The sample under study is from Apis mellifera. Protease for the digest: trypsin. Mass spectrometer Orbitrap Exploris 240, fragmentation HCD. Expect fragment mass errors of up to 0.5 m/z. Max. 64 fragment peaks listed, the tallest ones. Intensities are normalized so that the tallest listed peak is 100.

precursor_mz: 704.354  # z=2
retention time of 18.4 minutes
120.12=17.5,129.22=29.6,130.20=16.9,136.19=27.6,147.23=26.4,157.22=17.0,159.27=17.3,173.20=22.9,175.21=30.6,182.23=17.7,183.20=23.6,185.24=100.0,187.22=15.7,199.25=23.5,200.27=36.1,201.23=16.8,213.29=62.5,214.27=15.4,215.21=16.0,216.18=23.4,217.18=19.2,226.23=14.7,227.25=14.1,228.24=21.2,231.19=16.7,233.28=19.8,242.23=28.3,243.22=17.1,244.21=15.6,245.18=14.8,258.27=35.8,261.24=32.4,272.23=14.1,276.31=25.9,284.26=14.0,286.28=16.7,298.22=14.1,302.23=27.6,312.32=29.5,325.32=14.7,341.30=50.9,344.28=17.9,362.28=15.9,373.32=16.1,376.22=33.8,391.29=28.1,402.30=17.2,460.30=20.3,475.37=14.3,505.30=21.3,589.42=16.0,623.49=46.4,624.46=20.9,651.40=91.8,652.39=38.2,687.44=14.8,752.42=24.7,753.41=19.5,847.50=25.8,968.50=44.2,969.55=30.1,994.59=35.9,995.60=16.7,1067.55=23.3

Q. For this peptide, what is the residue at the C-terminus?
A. K = lysine.

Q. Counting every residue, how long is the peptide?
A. It has 12 residues.

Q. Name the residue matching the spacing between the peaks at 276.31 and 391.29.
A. The match is aspartate (D): gap 114.98, residue mass 115.03.

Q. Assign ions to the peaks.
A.
129.22 y1-H2O
136.19 Y immonium
147.23 y1
185.24 a2
213.29 b2
258.27 y2-H2O
276.31 y2
341.30 b3
391.29 y3
651.40 y5
652.39 y5+i
752.42 y6
968.50 y8
969.55 y8+i
1067.55 y9

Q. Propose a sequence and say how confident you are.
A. VLQVSETPYDEK - secure, 99%

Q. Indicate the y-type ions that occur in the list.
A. y1, y2, y3, y5, y6, y8 and y9.